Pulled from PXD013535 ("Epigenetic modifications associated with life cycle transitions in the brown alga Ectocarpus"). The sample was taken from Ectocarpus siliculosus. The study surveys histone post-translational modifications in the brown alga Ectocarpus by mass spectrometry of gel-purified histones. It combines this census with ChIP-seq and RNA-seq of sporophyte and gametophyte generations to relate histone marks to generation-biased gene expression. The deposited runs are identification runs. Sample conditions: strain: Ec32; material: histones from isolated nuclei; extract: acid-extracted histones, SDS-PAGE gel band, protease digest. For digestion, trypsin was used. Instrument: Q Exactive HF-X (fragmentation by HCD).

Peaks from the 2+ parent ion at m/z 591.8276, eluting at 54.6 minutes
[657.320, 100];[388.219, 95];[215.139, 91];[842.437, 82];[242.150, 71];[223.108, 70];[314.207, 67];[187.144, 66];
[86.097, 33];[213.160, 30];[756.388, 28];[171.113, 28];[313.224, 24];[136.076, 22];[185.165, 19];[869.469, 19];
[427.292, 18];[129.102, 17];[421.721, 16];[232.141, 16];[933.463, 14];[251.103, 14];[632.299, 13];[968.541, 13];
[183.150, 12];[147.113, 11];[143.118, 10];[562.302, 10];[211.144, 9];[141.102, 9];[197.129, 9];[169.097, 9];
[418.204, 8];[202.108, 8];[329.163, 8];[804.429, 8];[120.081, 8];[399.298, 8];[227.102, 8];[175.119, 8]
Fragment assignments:
- y1, 175.12
- y2, 232.14
- y4, 418.20
- y6, 632.30
- y8, 842.44
- y8²⁺, 421.72
- b2, 171.11
- b3, 242.15
- a2, 143.12
- imm(L/I), 86.10
Plausible peptides:
1. IGAVPIVDADGR | 0.99
PTMs: none | Molecular formula: C51H87N15O17 | Matched intensity: 26% | Bond coverage: 7 of 11 | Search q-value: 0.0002 | From protein: 5\'-AMP-activated protein kinase subunit gamma-1 (AMPK gamma-1 chain) (AMPKg) (Esi_0172_0063, D7FN02) | Observed mass: 1181.641 Da